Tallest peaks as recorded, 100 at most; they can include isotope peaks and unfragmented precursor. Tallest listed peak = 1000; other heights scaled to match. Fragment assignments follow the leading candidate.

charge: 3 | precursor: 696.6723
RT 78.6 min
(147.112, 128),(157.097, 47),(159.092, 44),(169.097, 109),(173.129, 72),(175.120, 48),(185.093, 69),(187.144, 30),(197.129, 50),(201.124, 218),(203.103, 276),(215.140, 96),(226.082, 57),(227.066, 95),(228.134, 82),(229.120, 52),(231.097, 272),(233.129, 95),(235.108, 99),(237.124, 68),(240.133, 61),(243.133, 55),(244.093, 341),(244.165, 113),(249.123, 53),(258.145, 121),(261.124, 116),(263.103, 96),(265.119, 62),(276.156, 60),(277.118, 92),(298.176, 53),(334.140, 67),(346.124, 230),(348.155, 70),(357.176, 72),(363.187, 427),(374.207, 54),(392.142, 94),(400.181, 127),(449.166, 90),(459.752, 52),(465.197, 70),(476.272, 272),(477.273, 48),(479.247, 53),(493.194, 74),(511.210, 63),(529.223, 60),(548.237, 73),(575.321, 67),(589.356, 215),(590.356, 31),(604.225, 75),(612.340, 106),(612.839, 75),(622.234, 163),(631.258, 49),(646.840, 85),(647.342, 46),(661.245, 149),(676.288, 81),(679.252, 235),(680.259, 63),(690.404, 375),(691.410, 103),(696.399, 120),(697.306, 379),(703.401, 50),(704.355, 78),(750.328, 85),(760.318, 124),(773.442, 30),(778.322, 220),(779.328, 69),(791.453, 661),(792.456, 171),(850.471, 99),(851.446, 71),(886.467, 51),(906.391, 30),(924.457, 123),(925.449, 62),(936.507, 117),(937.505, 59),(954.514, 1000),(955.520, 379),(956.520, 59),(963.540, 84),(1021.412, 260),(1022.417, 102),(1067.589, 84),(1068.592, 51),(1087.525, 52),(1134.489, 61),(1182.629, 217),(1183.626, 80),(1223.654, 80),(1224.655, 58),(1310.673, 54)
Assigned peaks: y1 = 147.112, internal GV = 157.097, internal LS-CO = 173.129, internal TL-CO = 187.144, internal TL-H2O = 197.129, internal LS = 201.124, a2 = 203.103, internal TL = 215.140, internal VQ = 228.134, internal DI = 229.120, b2 = 231.097, internal DF-CO = 235.108, internal YT-CO = 237.124, internal QD = 244.093, internal FE-CO = 249.123, y2-H2O = 258.145, internal DF = 263.103, internal YT = 265.119, y2 = 276.156, internal FE = 277.118, internal FEG = 334.140, b3 = 346.124, internal QDI = 357.176, y3 = 363.187, internal GVQD = 400.181, internal DFEG = 449.166, a4 = 465.197, y4 = 476.272, y4 13C = 477.273, internal IYTT = 479.247, b4 = 493.194, y5 = 589.356, y5 13C = 590.356, b5-H2O = 604.225, b5 = 622.234, y11-H2O^2+ = 646.840, y11-H2O^2+ 13C = 647.342, b6-H2O = 661.245, b6 = 679.252, b6 13C = 680.259, y6 = 690.404, y6 13C = 691.410, a7 = 750.328, b7-H2O = 760.318, y7-H2O = 773.442, b7 = 778.322, b7 13C = 779.328, y7 = 791.453, y7 13C = 792.456, b8 = 906.391, y8-H2O = 936.507, y8-H2O 13C = 937.505, y8 = 954.514, y8 13C = 955.520, y8 13C2 = 956.520, b9 = 1021.412, b9 13C = 1022.417, y9 = 1067.589, y9 13C = 1068.592, b10 = 1134.489, y10 = 1182.629, y10 13C = 1183.626, y11 = 1310.673
Top hit: TEDFEGVQDIYTTLLSEK
Assignment confidence: 99%
PTMs: none; Molecular formula: C92H142N20O35; Intensity explained: 75%; Cleavages seen: 16 of 17; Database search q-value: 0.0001; Protein match: Acid phosphatase (PSYICH_LOCUS10481, A0A9P0D4T7); Measured neutral mass: 2086.995 Da

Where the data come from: Taxon: Psylliodes chrysocephalus. The digest was prepared with trypsin. Measured on Q Exactive (HCD).